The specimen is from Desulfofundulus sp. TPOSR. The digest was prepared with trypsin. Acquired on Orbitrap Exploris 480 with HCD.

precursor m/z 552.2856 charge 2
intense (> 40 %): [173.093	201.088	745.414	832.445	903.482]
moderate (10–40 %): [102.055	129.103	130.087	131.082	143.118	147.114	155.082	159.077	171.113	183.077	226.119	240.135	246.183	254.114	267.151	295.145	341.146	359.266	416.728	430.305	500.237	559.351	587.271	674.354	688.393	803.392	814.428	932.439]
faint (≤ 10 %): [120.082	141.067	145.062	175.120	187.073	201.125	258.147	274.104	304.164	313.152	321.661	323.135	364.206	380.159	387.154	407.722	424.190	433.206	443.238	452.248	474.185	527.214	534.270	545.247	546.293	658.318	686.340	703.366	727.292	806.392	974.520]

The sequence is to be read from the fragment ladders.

The uncharged mass of the precursor at m/z 552.2856 (2+) is 1102.557 Da.

For the y series, read from the C-terminus and start from water plus a proton (19.018):
y1 147.114: +128.096 = K
y2 246.183: +99.069 = V
y3 359.266: +113.083 = L/I
y4 430.305: +71.039 = A
y5 559.351: +129.046 = E
y6 688.393: +129.042 = E
y7 745.414: +57.021 = G
y8 832.445: +87.031 = S
y9 903.482: +71.037 = A
y10 974.520: +71.038 = A
Subtract the last y ion from the whole peptide (MH+): 129.04 = E

Match: EAASGEEALVK, calculated mass 1102.551 Da. The masses do not tell L from I, so that choice is not read from the ladders.

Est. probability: 99%
Annotation: 102.055 (a1), 129.103 (y1-H2O), 130.087 (y1-NH3), 131.082 (internal AS-CO), 141.067 (internal AS-H2O), 145.062 (internal SG), 147.114 (y1), 159.077 (internal AS), 173.093 (a2), 183.077 (b2-H2O), 187.073 (internal GE), 201.088 (b2), 246.183 (y2), 254.114 (b3-H2O), 274.104 (internal SGE), 341.146 (b4-H2O), 359.266 (y3), 364.206 (y7-H2O++), 387.154 (internal GEEA), 407.722 (y8-H2O++), 416.728 (y8++), 430.305 (y4), 443.238 (y9-H2O++), 452.248 (y9++), 527.214 (b6-H2O), 559.351 (y5), 688.393 (y6), 727.292 (b8-H2O), 745.414 (y7), 814.428 (y8-H2O), 832.445 (y8), 903.482 (y9), 974.520 (y10)